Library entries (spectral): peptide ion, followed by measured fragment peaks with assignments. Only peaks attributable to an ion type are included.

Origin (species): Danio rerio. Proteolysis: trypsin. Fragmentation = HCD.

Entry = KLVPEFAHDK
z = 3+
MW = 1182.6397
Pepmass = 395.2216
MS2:
129.103, 999 (y1-H2O)
147.113, 520 (y1)
130.087, 336 (y1-NH3)
422.204, 151 (y7 2+)
470.237, 141 (y4)
617.306, 131 (y5)
399.200, 113 (y3)
262.140, 101 (y2)
843.401, 100 (y7)
341.255, 95 (b3)
746.349, 74 (y6)
324.228, 72 (b3-NH3)
225.160, 62 (b2-NH3)
567.351, 53 (b5)
//
Certainty: 99%

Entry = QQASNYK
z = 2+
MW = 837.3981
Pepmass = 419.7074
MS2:
240.098, 999 (b2-NH3)
136.076, 802 (Imm-Y)
582.289, 775 (y5)
410.702, 756 (precursor-H2O 2+)
129.102, 586 (y1-H2O)
310.177, 563 (y2)
147.113, 509 (y1)
130.087, 461 (y1-NH3)
511.255, 414 (y4)
693.323, 346 (y6-NH3)
511.222, 293 (b5-H2O)
202.083, 291 (int SN)
101.071, 258 (a1)
424.219, 210 (y3)
311.136, 209 (b3-NH3)
239.115, 185 (b2-H2O)
407.193, 166 (y3-NH3)
273.120, 153 (int ASN)
//
Certainty: 99%

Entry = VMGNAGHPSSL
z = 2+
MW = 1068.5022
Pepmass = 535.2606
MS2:
203.122, 999 (a2)
839.403, 656 (y9)
403.220, 263 (y4)
970.444, 222 (y10)
231.117, 166 (b2)
668.338, 112 (y7)
157.098, 104 (int PS-CO)
597.301, 97 (y6)
782.382, 73 (y8)
185.093, 60 (int PS)
822.380, 59 (y9-NH3)
266.125, 50 (int AGH)
380.169, 49 (int NAGH)
522.269, 45 (y5-H2O)
235.120, 44 (int HP)
189.070, 43 (int MG)
219.135, 42 (y2)
288.138, 41 (b3)
132.102, 40 (y1)
303.113, 38 (int MGN)
//
Certainty: 99%

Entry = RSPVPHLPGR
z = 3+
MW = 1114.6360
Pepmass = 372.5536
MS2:
440.263, 999 (b4)
329.194, 785 (y3)
175.119, 412 (y1)
442.278, 396 (y4)
412.268, 275 (a4)
337.691, 254 (b6 2+)
579.337, 188 (y5)
676.390, 178 (y6)
185.093, 141 (int SP)
269.161, 132 (b5 2+)
244.141, 130 (b2)
235.119, 124 (int PH)
674.372, 119 (b6)
312.167, 104 (y3-NH3)
537.315, 96 (b5)
290.172, 95 (y5 2+)
207.125, 87 (int PH-CO)
338.699, 82 (y6 2+)
//
Certainty: 99%

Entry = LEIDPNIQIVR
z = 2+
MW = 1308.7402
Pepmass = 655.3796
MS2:
839.512, 999 (y7)
243.135, 449 (b2)
215.140, 407 (a2)
954.539, 250 (y8)
1067.624, 241 (y9)
420.260, 173 (y7 2+)
515.331, 84 (y4)
175.119, 78 (y1)
742.459, 67 (y6)
628.416, 58 (y5)
212.104, 52 (int PN)
1196.665, 42 (y10)
229.119, 38 (int ID)
201.124, 36 (int ID-CO)
387.272, 34 (y3)
822.486, 29 (y7-NH3)
274.188, 29 (y2)
325.188, 28 (int PNI)
225.124, 26 (b2-H2O)
453.247, 23 (int PNIQ)
411.746, 23 (y7-NH3 2+)
1178.653, 22 (y10-H2O)
//
Certainty: 99%